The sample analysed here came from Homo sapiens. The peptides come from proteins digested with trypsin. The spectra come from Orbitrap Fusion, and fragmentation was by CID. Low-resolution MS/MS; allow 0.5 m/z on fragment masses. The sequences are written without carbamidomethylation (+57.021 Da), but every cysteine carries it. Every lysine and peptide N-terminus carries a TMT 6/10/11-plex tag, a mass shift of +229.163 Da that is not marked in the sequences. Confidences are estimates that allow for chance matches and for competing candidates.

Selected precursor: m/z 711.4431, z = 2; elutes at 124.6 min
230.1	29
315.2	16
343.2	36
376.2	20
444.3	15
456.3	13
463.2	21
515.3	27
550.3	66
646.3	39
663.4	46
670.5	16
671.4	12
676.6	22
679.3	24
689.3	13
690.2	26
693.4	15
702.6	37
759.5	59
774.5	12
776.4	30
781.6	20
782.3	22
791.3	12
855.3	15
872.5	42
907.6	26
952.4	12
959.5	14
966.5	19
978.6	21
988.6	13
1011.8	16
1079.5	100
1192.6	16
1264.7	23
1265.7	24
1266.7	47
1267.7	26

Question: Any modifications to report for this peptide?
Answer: Modifications to report: none.

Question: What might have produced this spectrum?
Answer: {"LTAMLISSK": "secure, 99%"}

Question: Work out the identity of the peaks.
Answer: 315.2 [a1]; 343.2 [b1]; 376.2 [y1]; 444.3 [b2]; 463.2 [y2]; 515.3 [b3]; 550.3 [y3]; 646.3 [b4]; 663.4 [y4]; 702.6 [prec-H2O++]; 759.5 [b5]; 776.4 [y5]; 872.5 [b6]; 907.6 [y6]; 959.5 [b7]; 978.6 [y7]; 1079.5 [y8]

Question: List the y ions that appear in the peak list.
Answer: y1, y2, y3, y4, y5, y6, y7 and y8.

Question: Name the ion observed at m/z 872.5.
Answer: Ion b6 is the peak at m/z 872.5: the first 6 residues (LTAMLI), charge 1+.

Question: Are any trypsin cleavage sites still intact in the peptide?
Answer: Zero.

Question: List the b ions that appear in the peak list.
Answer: b1, b2, b3, b4, b5, b6 and b7.